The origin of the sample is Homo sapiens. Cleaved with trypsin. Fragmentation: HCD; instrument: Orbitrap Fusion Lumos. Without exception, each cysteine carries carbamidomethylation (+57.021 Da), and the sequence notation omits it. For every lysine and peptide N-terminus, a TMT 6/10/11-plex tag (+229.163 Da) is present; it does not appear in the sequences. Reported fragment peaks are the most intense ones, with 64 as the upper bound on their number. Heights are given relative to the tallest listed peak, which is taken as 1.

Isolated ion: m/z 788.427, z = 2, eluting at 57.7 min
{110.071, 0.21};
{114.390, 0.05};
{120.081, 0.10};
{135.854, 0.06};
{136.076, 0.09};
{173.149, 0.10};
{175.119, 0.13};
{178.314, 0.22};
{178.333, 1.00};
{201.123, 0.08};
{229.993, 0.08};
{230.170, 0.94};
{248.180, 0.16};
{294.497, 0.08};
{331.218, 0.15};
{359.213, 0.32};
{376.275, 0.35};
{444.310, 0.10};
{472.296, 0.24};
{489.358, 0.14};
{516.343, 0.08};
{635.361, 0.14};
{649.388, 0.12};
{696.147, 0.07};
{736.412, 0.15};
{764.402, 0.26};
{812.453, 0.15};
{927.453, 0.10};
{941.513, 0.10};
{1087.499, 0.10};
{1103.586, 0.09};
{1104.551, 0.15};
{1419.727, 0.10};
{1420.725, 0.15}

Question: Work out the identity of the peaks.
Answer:
m/z 376.275: y1 +K
m/z 489.358: y2 +I
m/z 649.388: y3 +C
m/z 812.453: y4 +Y
m/z 941.513: y5 +E
m/z 1104.551: y6 +Y
m/z 359.213: b1 +E
m/z 472.296: b2 +L
m/z 635.361: b3 +Y
m/z 764.402: b4 +E
m/z 927.453: b5 +Y
m/z 1087.499: b6 +C
m/z 331.218: a1
m/z 444.310: a2
m/z 736.412: a4
m/z 136.076: imm. Y
m/z 230.170: whole tag

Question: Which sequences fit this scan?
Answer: ELYEYCIK - confident, 99%

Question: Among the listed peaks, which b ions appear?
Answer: b1, b2, b3, b4, b5 and b6.

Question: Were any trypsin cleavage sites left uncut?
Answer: Missed cleavages: none.

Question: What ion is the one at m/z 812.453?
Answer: The ion at m/z 812.453 is y4, corresponding to the last 4 residues (YCIK), charge 1+.

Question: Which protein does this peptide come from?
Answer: Protein BUD31 homolog (BUD31, P41223), residues 73 to 80.